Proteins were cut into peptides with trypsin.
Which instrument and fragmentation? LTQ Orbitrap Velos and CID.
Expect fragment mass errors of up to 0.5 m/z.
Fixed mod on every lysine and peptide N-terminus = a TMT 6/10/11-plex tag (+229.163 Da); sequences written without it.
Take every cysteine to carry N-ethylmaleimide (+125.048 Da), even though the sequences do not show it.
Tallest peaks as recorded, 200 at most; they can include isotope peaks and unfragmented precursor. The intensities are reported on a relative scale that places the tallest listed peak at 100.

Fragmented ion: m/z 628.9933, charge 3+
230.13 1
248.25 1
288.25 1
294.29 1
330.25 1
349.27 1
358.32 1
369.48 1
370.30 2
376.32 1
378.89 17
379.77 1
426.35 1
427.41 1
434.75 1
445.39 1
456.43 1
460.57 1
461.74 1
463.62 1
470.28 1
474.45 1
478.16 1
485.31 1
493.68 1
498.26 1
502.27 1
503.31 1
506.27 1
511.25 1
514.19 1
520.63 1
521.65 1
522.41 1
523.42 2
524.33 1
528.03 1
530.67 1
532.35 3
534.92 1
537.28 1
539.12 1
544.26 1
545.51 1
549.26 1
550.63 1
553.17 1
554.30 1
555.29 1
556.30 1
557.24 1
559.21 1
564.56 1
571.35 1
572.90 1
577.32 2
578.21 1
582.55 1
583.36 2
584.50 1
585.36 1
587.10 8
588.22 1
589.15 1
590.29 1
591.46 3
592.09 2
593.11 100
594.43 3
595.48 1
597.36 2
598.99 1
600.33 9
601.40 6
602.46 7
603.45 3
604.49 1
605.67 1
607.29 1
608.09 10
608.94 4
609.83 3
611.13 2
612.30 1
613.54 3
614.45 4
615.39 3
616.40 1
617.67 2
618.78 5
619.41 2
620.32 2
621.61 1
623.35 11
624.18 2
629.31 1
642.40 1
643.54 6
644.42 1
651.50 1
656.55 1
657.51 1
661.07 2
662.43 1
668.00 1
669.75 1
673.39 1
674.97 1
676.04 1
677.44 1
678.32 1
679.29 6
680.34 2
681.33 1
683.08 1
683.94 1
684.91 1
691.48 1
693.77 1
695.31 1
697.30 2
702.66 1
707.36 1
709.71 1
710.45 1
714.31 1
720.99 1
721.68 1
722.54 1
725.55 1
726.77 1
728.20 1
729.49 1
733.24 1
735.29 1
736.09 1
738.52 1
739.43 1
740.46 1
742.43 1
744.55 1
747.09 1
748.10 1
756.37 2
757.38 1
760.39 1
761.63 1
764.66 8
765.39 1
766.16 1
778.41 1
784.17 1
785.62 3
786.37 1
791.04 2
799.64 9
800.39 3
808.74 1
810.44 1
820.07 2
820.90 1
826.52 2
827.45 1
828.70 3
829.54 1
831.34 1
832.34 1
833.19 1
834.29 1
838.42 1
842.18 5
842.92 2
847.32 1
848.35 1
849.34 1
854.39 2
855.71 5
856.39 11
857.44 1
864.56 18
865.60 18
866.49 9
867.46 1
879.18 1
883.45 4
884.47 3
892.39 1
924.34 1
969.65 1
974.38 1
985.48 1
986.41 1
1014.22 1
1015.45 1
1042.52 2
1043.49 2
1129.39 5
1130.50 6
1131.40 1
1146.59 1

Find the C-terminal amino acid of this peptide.
Arginine, written R.

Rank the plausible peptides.
1) QSSFFGMDRPSQLR (firm, 99%)

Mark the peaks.
378.89 y6^2, 532.35 b3, 600.33 y5, 623.35 prec-H2O^3, 643.54 b9^2, 679.29 b4, 680.34 b4 M+1, 756.37 y6, 757.38 y6 M+1, 764.66 y13^2, 799.64 b12^2, 856.39 b13^2, 865.60 b6-H2O, 866.49 b6-H2O M+1, 883.45 b6, 1042.52 y9-NH3, 1043.49 y9-NH3 M+1, 1129.39 b8

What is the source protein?
GDP-fucose protein O-fucosyltransferase 1 (Pofut1, Q91ZW2), residues 377 to 390.

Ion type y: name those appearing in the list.
y5, y6 and y13.